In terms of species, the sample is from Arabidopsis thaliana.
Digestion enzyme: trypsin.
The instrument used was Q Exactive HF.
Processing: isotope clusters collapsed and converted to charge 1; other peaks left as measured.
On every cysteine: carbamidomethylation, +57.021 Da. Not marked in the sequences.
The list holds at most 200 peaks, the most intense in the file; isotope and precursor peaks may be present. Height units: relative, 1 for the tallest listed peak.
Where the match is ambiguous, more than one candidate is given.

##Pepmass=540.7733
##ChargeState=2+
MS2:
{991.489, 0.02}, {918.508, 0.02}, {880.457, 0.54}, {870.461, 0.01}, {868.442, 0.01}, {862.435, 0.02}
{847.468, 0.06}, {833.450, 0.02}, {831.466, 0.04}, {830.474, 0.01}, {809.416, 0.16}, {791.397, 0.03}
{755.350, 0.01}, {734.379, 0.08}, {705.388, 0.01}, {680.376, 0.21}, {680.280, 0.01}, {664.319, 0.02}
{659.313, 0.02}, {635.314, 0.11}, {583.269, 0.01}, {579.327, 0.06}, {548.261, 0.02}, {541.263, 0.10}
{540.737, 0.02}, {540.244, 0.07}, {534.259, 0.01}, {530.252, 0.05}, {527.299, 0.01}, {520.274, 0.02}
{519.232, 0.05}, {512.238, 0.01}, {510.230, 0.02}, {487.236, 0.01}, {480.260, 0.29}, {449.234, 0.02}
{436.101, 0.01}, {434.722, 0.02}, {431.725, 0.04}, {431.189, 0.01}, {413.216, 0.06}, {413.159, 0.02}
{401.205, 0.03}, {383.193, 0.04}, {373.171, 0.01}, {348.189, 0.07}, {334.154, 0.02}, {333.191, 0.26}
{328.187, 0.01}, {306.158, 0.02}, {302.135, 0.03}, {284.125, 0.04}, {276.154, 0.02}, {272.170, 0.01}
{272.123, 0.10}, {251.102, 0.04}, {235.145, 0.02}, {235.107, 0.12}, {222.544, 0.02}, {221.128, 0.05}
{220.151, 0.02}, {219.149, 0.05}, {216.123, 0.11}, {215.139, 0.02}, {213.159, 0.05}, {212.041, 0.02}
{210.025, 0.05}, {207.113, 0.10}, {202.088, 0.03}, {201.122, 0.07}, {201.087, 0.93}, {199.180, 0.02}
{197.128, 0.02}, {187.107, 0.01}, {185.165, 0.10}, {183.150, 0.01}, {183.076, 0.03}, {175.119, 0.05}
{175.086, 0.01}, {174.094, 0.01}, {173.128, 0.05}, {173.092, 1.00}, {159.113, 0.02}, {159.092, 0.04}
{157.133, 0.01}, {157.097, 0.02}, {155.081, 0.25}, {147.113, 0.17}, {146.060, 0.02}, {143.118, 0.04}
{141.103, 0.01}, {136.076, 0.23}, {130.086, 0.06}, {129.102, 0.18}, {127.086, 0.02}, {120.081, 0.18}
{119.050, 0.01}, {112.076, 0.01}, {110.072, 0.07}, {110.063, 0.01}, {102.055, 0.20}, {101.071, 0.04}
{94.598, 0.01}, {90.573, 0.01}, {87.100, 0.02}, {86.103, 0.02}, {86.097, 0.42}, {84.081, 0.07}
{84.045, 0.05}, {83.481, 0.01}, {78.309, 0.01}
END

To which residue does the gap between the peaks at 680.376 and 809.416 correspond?
That is a gap of 129.040, so it matches glutamate (E) (residue mass 129.043).

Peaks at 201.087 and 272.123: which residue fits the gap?
Taking the difference yields 71.036, in agreement with alanine (A), residue mass 71.037.

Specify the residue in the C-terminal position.
Lysine, symbol K.

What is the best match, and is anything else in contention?
AEAETVFWK
Confidence in the match: high

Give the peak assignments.
y1 (147.113); y2 (333.191); y3 (480.260); y4 (579.327); y5 (680.376); y6 (809.416); y7 (880.457); b2 (201.087); b3 (272.123); y1-18 (129.102); y1-17 (130.086); y7-18^2+ (431.725); y8-18 (991.489); b2-18 (183.076); b6-18 (583.269); a2 (173.092); internal TV-28 (173.128); internal TV (201.122); internal AET-18 (284.125); internal AET (302.135); internal FW-28 (306.158); internal FW (334.154); internal TVF (348.189); internal AETV (401.205); imm(E-18) (84.045); imm(K-17) (84.081); imm(E) (102.055); imm(F) (120.081); imm(W) (159.092); a2 isotope (174.094); b2 isotope (202.088)

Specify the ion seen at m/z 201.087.
The ion observed at m/z 201.087 is b2. It represents the first 2 residues (AE), charge 1+.

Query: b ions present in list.
b2 and b3.

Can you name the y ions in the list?
y1, y2, y3, y4, y5, y6 and y7.

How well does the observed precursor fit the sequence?
Error +3.0 ppm vs. calculated m/z 540.7717.